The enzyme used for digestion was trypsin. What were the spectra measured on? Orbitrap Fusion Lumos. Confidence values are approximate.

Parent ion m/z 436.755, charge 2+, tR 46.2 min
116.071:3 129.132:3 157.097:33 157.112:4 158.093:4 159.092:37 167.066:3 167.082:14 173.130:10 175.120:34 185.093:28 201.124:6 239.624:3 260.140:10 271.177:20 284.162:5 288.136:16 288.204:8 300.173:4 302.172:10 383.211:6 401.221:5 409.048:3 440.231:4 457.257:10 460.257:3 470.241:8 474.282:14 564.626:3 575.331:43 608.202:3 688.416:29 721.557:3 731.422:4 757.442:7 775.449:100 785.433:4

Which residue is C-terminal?
Arginine, symbol R.

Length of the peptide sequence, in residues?
Peptide length = 7 residues.

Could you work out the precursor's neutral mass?
Neutral mass: 871.495 Da; formula: (m/z − 1.00728) × 2.

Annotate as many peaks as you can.
157.10 a2, 158.09 y1-NH3, 159.09 immonium W, 167.08 b2-H2O, 173.13 internal-SI-CO, 175.12 y1, 185.09 b2, 201.12 internal-SI, 260.14 internal-TW-CO, 271.18 y2-NH3, 284.16 internal-SIT-H2O, 288.14 internal-TW, 288.20 y2, 300.17 internal-WI, 302.17 internal-SIT, 383.21 internal-ITW-H2O, 401.22 internal-ITW, 457.26 y3-NH3, 474.28 y3, 575.33 y4, 688.42 y5, 757.44 y6-H2O, 775.45 y6

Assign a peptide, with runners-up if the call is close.
PSITWIR
ID confidence: near certain, 99%

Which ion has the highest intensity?
Ion y6 is the peak at m/z 775.449: the last 6 residues (SITWIR), charge 1+.

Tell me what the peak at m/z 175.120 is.
The peak at m/z 175.120 is y1: the last residue (R), charge 1+.

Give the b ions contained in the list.
b2.